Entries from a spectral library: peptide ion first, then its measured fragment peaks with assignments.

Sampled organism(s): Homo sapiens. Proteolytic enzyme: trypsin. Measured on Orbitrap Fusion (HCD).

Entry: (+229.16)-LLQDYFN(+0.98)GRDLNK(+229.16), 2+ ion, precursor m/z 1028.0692
114.2291 / 86;
114.2848 / 86;
138.0546 / 111;
173.4545 / 330;
173.4641 / 148;
204.0865 / 94;
230.1701 / 423 [tag ion];
248.1807 / 69;
315.2578 / 117 [a1];
343.2539 / 259 [b1];
376.2757 / 121 [y1];
456.3379 / 197 [b2];
466.2802 / 224 [y6²⁺];
523.7937 / 115 [y7²⁺];
584.3983 / 95 [b3];
603.4031 / 166 [y3];
678.8595 / 228 [y9²⁺];
699.4240 / 391 [b4];
718.4343 / 73 [y4];
849.4388 / 85;
862.4882 / 127 [b5];
914.5251 / 128 [y6-NH3];
931.5536 / 999 [y6];
1000.5723 / 89;
1009.5580 / 144 [b6];
1019.0620 / 379 [precursor-H2O²⁺];
1019.5584 / 779 [precursor-NH3²⁺];
1046.5814 / 215 [y7];
1124.5828 / 741 [b7];
1302.7428 / 76;
1356.7104 / 364 [y9];
1452.7278 / 73 [b10];
1453.7369 / 80 [y10-H2O];
1582.7633 / 74 [y11-NH3];
1599.7972 / 75 [y11];
1712.8879 / 115 [y12];
1882.9888 / 86;
1896.9895 / 98;
1898.0026 / 184;
1901.0168 / 363
Confidence in the match: very high

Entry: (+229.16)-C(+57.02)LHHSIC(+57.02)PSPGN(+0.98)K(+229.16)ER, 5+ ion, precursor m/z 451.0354
110.0712 / 504 [immonium H];
133.0429 / 190 [immonium C(cam)];
149.5352 / 124;
149.5416 / 104;
149.5485 / 390;
149.5556 / 120;
149.5618 / 135;
157.0971 / 170;
173.4576 / 257;
175.1189 / 290 [y1];
197.0921 / 248;
230.1703 / 374 [tag ion];
248.1806 / 372;
284.1236 / 151;
301.1968 / 637;
317.1794 / 108;
331.2131 / 195 [y3²⁺];
344.7126 / 109;
375.2099 / 105;
376.2756 / 466;
388.7266 / 163 [y4²⁺];
389.2048 / 189 [b4²⁺];
418.2035 / 107;
423.7152 / 319 [b5-H2O²⁺];
432.7206 / 538 [b5²⁺];
465.7639 / 999 [y6²⁺];
477.3269 / 135;
480.2576 / 144 [b6-H2O²⁺];
489.2636 / 127 [b6²⁺];
504.3343 / 252;
523.7729 / 181;
548.6685 / 146;
549.3362 / 266;
549.6704 / 349;
550.0026 / 408;
557.8068 / 149 [y8²⁺];
569.2798 / 175 [b7²⁺];
601.3875 / 883;
640.3442 / 378 [b3];
747.4277 / 310
Confidence in the match: high